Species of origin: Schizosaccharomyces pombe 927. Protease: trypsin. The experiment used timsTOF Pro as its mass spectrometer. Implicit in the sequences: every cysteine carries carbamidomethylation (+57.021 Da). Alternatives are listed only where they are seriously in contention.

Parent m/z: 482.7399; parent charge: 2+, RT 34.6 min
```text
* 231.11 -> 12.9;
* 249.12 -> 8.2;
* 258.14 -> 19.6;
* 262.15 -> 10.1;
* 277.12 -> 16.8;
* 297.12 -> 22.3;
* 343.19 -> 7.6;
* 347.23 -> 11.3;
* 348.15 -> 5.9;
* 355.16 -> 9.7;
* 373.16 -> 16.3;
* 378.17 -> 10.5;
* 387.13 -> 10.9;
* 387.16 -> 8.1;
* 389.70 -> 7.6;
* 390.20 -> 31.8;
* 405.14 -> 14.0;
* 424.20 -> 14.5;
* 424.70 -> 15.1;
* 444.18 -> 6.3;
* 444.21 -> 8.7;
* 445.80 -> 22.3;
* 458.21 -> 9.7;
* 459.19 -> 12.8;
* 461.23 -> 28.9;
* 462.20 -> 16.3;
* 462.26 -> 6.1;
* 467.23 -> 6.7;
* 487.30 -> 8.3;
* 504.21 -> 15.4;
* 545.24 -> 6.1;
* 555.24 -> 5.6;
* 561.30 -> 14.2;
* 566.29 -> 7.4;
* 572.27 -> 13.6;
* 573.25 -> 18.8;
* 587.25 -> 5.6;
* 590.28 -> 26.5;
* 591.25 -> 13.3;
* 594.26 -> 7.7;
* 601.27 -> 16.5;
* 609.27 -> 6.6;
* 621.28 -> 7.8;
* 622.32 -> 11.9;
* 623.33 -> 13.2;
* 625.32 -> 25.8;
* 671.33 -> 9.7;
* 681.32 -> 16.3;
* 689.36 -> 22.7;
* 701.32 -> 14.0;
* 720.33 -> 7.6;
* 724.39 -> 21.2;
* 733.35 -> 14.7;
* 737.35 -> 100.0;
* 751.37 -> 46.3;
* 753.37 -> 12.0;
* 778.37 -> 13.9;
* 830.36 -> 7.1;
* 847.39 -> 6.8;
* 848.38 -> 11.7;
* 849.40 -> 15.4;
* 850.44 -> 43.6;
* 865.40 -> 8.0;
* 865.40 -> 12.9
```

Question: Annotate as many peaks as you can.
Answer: 390.20 [y3 +NEK], 461.23 [y4 +A], 590.28 [y5 +E], 737.35 [y6 +F], 865.40 [y7 +Q], 258.14 [y2-H2O], 444.21 [y4-NH3], 572.27 [y5-H2O], 573.25 [y5-NH3], 847.39 [y7-H2O], 848.38 [y7-NH3], 424.20 [y7-H2O^2], 348.15 [int FEA], 462.20 [int FEAN], 424.70 [y7-H2O^2 M+1]

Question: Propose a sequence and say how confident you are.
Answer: VQFEANEK (prob. 99%)